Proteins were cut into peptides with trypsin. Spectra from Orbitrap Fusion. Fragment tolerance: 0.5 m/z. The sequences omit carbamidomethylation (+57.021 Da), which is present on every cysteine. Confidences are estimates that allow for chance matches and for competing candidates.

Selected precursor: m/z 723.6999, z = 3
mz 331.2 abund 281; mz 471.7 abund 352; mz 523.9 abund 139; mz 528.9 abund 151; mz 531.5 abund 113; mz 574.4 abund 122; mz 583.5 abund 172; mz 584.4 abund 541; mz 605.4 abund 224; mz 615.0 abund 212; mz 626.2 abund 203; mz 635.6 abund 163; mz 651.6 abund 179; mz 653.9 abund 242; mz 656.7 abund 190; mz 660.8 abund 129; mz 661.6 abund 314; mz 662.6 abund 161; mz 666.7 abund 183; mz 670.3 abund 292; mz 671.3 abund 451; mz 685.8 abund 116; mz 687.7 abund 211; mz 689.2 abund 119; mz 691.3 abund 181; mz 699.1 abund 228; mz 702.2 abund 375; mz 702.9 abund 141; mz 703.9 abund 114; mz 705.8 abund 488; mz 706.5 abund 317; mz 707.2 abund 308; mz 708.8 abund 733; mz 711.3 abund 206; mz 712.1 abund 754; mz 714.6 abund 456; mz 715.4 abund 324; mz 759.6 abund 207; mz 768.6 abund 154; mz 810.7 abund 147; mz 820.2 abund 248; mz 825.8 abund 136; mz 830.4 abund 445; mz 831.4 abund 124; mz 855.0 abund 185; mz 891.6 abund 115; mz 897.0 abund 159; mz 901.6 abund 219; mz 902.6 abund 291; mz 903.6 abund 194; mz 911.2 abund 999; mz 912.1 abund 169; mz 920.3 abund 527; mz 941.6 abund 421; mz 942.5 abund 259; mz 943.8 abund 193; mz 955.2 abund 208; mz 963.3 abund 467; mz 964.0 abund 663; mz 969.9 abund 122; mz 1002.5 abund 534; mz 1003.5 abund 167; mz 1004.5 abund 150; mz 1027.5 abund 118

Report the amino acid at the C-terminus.
K, lysine.

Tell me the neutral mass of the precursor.
Multiplying (m/z − 1.00728) by 3 gives a neutral mass of 2168.078 Da.

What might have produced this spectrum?
1. EHGPYIAGENVTAADLSLSPK [99%]

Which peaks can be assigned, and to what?
584.4,b11^2 or b5
1002.5,y10
920.3,b18^2
705.8,b14^2
963.3,b19^2
830.4,y8
670.3,b13^2
331.2,y3
820.2,b16^2
901.6,y9
759.6,y7
1003.5,y10+i
768.6,b7
831.4,y8+i
531.5,y5

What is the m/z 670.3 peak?
Ion: b13^2. m/z: 670.3. Corresponds to the first 13 residues (EHGPYIAGENVTA), charge 2+.